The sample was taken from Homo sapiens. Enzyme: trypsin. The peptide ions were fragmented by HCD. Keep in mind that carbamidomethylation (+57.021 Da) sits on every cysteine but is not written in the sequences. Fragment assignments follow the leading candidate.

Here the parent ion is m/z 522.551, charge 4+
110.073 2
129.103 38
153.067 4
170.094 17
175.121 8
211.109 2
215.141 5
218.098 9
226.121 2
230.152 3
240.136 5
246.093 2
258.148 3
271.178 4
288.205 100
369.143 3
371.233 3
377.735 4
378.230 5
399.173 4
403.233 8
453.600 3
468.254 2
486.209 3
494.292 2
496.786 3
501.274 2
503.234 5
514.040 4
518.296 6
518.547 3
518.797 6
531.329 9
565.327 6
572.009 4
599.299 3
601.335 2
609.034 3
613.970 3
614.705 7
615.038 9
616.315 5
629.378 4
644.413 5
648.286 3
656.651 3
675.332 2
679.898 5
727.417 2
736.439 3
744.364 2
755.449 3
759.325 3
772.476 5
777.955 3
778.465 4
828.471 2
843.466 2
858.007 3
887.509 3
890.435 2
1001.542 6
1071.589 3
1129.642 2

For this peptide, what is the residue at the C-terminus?
R, arginine.

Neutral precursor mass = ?
It comes to 2086.175 Da, via (m/z − 1.00728) × 4.

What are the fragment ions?
175.121 y1; 215.141 LT internal; 218.098 a2; 230.152 TK internal; 240.136 KE-H2O internal; 246.093 b2; 258.148 KE internal; 271.178 y2-NH3; 288.205 y2; 371.233 KEI internal; 377.735 y6-H2O^2; 378.230 y6-NH3^2; 403.233 y3; 453.600 y11^3; 486.209 b4-NH3; 501.274 y8^2; 503.234 b4; 518.296 parent-NH3^4; 518.547 parent-NH3^4+i; 531.329 y4; 565.327 y9^2; 572.009 y14^3; 599.299 b5-NH3; 614.705 y15^3; 615.038 y15^3+i; 616.315 b5; 629.378 y10^2; 644.413 y5; 679.898 y11^2; 736.439 y12^2; 755.449 y6-NH3; 772.476 y6; 887.509 y7; 1001.542 y8; 1129.642 y9

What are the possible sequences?
NMKEILTKKNDQIKDLR [0.99]

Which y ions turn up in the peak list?
y1, y2, y3, y4, y5, y6, y7, y8, y9, y10, y11, y12, y14 and y15.

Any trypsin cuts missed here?
Uncut after K3, K8, K9 and K14; total 4.